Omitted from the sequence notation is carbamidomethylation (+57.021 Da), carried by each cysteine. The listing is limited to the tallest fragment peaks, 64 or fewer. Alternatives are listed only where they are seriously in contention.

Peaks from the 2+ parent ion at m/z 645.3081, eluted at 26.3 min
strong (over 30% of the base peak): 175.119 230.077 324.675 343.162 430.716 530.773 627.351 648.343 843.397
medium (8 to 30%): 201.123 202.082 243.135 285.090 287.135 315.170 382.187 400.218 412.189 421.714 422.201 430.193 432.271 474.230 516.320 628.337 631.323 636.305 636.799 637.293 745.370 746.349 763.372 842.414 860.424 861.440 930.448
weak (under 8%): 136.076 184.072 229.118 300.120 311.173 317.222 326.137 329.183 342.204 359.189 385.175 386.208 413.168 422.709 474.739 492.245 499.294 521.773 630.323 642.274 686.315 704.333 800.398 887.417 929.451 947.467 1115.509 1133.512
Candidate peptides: {"NDLSPN(deam)SETRR": "99%"}
PTMs: deamidation on N6
Elemental formula: C50H84N18O22
Theoretical neutral mass: 1288.6008 Da
Matched intensity: 74%
Stretches of unproven order: N1-D2, S7-E8, T9-R10
Peak labels: y1 = 175.12 | int LS = 201.12 | a2 = 202.08 | int DL = 229.12 | b2 = 230.08 | int SPN(deam) = 300.12 | a3 = 315.17 | y5++ = 324.68 | b3-NH3 = 326.14 | b3 = 343.16 | y6++ = 382.19 | b4-NH3 = 413.17 | y7-H2O++ = 421.71 | y7-NH3++ = 422.20 | b4 = 430.19 | y7++ = 430.72 | y3 = 432.27 | y8++ = 474.23 | y9-H2O++ = 521.77 | y9++ = 530.77 | y5-NH3 = 631.32 | p-H2O++ = 636.31 | p-NH3++ = 636.80 | b6 = 642.27 | y5 = 648.34 | int PN(deam)SETR = 686.32 | y6-NH3 = 746.35 | y6 = 763.37 | y7-H2O = 842.41 | y7-NH3 = 843.40 | y7 = 860.42 | y8-H2O = 929.45

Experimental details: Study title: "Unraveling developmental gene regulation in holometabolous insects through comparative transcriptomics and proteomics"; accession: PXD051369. Species of origin: Bombyx mori. Experimental condition: material: whole animal; time: egg, freshly laid (white); stage: egg. Cleaved with trypsin. MS/MS on Orbitrap Exploris 480, fragmentation by HCD.